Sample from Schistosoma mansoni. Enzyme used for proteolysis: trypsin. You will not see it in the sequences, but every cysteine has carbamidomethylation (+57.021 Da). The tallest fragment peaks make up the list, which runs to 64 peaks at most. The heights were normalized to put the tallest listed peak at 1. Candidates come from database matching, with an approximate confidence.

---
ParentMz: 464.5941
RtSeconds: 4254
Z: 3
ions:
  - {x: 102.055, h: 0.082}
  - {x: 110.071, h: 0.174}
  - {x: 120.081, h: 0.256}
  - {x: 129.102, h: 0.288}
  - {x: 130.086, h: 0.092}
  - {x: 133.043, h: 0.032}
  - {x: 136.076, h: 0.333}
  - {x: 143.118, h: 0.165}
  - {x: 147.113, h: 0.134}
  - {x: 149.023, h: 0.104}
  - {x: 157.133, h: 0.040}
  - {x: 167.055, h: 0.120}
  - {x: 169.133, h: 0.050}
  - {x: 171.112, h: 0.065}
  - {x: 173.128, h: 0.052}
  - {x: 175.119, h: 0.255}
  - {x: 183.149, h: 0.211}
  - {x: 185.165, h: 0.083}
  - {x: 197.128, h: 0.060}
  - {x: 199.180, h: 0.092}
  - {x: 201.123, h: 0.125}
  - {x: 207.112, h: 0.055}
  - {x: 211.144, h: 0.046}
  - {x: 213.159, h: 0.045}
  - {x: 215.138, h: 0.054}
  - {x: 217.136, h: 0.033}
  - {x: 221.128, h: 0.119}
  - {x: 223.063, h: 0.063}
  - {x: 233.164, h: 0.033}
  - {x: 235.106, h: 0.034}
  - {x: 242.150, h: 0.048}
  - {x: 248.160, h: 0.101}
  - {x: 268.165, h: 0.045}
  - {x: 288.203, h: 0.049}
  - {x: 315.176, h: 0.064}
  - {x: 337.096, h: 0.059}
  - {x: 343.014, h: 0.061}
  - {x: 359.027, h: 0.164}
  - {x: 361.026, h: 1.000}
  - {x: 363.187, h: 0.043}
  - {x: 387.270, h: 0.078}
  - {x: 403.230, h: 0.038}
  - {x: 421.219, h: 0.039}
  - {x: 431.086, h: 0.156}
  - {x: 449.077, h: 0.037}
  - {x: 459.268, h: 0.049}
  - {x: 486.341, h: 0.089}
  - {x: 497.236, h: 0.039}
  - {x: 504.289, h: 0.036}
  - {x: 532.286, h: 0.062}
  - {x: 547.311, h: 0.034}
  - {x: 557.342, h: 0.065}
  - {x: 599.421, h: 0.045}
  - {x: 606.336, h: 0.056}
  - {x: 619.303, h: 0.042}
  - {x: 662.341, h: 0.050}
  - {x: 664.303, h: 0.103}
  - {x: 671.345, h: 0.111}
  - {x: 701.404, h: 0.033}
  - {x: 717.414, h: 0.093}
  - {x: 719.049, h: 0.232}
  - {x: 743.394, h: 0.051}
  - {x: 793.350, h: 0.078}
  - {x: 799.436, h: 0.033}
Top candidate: RTYQDELVIVR
Reliability: 0.99
Molecular formula: C61H102N18O19 | Intensity explained: 17% | Backbone bonds with an ion: 6 of 10 | Precursor neutral mass: 1390.760 Da | Residues the ladder does not order: R1-Y3, Q4-D5, I9-V10
Fragment ions:
175.119 y1+ +R
387.270 y3+ +IV
486.341 y4+ +V
599.421 y5+ +L
421.219 b3+ +RTY
664.303 b5+ +QD
793.350 b6+ +E
102.055 imm. E
136.076 imm. Y